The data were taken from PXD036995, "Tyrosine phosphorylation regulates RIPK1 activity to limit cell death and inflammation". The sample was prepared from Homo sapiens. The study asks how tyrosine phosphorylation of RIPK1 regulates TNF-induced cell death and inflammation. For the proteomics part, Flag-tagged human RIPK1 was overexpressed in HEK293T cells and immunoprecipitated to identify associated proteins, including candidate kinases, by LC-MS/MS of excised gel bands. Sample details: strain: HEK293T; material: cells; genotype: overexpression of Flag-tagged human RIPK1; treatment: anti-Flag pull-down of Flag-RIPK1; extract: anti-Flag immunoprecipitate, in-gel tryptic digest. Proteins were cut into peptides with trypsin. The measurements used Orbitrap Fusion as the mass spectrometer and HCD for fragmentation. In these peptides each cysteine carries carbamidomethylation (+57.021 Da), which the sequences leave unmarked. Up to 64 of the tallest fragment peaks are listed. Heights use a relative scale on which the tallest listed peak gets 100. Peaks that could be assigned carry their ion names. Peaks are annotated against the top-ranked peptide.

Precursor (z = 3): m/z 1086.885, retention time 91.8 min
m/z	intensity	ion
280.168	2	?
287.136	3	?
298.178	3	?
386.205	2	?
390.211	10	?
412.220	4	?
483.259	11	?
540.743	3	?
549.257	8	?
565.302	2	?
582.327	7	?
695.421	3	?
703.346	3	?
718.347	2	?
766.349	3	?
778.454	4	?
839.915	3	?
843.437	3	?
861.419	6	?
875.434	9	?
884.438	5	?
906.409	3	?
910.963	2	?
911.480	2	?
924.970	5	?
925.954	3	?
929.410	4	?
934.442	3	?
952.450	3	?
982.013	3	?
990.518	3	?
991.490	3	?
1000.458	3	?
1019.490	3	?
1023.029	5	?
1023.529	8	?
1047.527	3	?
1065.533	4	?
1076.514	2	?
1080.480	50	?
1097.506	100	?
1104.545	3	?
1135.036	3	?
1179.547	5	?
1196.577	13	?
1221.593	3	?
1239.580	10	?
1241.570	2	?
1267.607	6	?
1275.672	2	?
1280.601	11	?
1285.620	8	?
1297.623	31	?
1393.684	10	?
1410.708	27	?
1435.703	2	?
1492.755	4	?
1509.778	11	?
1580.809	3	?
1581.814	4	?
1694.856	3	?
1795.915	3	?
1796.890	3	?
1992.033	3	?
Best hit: not identified